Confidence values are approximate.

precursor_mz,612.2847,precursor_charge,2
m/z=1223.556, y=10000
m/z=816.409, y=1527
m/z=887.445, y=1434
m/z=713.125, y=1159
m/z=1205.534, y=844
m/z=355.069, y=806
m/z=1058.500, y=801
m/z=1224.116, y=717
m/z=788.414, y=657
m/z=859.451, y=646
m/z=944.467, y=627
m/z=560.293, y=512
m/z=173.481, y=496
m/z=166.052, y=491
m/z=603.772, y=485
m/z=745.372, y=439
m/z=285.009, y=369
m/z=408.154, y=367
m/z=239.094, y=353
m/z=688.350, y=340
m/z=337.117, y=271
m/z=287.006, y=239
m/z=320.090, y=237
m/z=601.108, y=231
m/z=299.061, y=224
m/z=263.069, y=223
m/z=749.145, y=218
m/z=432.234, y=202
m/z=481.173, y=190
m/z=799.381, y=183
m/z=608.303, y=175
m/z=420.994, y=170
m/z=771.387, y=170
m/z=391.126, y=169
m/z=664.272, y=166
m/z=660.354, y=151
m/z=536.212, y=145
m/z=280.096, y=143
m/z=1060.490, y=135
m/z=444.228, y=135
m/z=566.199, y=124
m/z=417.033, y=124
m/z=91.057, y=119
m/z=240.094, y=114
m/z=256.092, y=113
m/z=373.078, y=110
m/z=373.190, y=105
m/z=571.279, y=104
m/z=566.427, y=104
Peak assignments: [(166.052, "y1"), (263.069, "y2-NH3"), (280.096, "y2"), (320.090, "y3-NH3"), (337.117, "y3"), (373.190, "b6(2+)"), (391.126, "y4-NH3"), (408.154, "y4"), (432.234, "b3"), (444.228, "b8(2+)"), (536.212, "y6"), (560.293, "b4"), (603.772, "parent-NH3(2+)"), (660.354, "a5"), (664.272, "y7"), (688.350, "b5"), (745.372, "b6"), (788.414, "a7"), (799.381, "b7-NH3"), (816.409, "b7"), (859.451, "a8"), (887.445, "b8"), (944.467, "b9"), (1058.500, "b10"), (1223.556, "parent")]
Leading candidate: RQFQQGAAGNM(ox)
Estimated probability: 99%
Modified residues: oxidation on M11 | Theoretical neutral mass: 1222.5513 Da | Share of listed intensity explained: 73% | Bond coverage: 8 of 10 | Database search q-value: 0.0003 | Species: Homo sapiens | Precursor neutral mass: 1222.555 Da

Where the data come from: This sample is of Homo sapiens origin. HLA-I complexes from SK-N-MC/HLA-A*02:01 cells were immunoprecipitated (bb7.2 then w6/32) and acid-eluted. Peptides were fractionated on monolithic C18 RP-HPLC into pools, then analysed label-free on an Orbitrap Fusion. Sample conditions: run type: fraction series; strain: SK-N-MC expressing HLA-A*02:01; material: cells; health: Ewing sarcoma; treatment: untreated; extract: HLA class I peptides (bb7.2 immunoprecipitation); fraction: 10. No digest: the peptides were measured without adding a protease. These spectra were measured on Orbitrap Fusion.